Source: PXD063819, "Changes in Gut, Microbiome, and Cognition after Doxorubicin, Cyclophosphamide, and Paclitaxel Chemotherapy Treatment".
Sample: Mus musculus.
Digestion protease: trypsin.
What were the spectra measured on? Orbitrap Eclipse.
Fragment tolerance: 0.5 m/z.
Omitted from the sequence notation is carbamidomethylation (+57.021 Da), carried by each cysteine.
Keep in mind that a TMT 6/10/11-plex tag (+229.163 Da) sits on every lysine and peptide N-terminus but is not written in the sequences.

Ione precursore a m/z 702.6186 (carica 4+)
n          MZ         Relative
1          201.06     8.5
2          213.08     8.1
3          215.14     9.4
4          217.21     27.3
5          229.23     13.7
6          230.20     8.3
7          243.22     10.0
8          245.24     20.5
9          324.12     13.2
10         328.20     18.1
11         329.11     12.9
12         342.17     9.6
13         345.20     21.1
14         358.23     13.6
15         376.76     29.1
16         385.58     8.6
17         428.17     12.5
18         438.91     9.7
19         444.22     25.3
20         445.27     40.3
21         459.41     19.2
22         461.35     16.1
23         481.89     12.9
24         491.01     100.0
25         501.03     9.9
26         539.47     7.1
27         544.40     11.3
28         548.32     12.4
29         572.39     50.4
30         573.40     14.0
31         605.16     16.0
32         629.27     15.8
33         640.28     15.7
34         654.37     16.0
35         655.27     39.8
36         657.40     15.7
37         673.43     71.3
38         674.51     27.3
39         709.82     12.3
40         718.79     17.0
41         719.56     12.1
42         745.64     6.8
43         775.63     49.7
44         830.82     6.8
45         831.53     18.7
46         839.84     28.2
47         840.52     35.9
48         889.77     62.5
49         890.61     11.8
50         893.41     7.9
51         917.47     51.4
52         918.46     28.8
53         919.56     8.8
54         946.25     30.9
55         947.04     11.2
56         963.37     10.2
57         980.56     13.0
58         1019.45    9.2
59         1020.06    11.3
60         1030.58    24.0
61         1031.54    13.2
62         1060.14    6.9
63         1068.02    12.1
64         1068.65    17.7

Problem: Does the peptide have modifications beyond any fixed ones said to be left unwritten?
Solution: No, there is none to report.

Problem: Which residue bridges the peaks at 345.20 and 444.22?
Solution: Observed 99.02, residue mass 99.07, matched to valine (V).

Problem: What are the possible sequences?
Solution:
* DVQTPFLVELEVLDGHEPDGGRR [very strong]

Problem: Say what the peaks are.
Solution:
* 345.20 = b1+
* 444.22 = b2+
* 445.27 = y4+
* 491.01 = y9++
* 539.47 = y10-H2O++
* 544.40 = a3+
* 548.32 = y10++
* 572.39 = b3+
* 573.40 = b3+ iso1
* 640.28 = y6-NH3+
* 654.37 = y12++
* 655.27 = b4-H2O+
* 657.40 = y6+
* 673.43 = b4+
* 674.51 = b4+ iso1
* 718.79 = y13++
* 775.63 = y14++
* 830.82 = y15-H2O++
* 839.84 = y15++
* 889.77 = y16++
* 917.47 = b6+
* 918.46 = b6+ iso1
* 946.25 = y17++
* 980.56 = y9+
* 1019.45 = y18++
* 1030.58 = b7+
* 1031.54 = b7+ iso1
* 1068.02 = y19++

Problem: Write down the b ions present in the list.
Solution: b1, b2, b3, b4, b6 and b7.

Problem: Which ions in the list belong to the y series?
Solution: y4, y6, y9, y10, y12, y13, y14, y15, y16, y17, y18 and y19.